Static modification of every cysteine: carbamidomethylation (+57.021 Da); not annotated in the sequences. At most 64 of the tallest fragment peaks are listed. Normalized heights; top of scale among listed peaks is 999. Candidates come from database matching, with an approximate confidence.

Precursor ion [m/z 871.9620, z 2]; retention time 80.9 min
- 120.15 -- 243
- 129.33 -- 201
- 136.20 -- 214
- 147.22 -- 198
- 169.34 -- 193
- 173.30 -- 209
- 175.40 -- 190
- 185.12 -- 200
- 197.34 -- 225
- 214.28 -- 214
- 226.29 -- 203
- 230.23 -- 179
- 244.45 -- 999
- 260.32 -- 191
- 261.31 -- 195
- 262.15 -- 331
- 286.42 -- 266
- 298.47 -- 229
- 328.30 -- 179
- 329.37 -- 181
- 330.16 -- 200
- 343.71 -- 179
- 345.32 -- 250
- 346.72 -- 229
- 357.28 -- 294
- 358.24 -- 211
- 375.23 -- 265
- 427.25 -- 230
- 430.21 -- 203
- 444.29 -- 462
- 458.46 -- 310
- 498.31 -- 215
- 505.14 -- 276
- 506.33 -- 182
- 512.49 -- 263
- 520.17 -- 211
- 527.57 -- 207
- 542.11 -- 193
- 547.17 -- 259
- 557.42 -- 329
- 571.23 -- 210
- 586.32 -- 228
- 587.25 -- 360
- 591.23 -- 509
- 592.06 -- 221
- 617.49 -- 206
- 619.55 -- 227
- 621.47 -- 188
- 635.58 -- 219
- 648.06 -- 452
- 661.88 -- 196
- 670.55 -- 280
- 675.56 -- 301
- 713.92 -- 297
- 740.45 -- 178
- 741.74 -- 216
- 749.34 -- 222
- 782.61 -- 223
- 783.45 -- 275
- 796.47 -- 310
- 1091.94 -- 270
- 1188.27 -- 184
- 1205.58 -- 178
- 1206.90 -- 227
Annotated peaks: none
Interpretation: no reliable match
Precursor neutral mass: 1741.909 Da

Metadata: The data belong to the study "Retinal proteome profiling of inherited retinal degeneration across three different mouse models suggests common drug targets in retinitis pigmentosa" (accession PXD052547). This sample is of Mus musculus origin. The study profiles the retinal proteome of three inherited retinal degeneration mouse models (rd10, RhoP23H/WT and Rpe65 knockout) against age- and sex-matched wild-type mice to find shared disease pathways and drug targets in retinitis pigmentosa. Cohorts were raised at two institutions and measured in three facilities with data-dependent or data-independent acquisition. The runs here are P23H heterozygous retinas from one data-dependent acquisition cohort. Sample details: material: retina; genotype: RhoP23H/WT heterozygous; health: retinitis pigmentosa model (autosomal dominant). Protease used: trypsin. The peptide ions were fragmented by HCD; the mass spectrometer was Orbitrap Fusion Lumos. The fragment scans are low resolution (about ±0.5 m/z).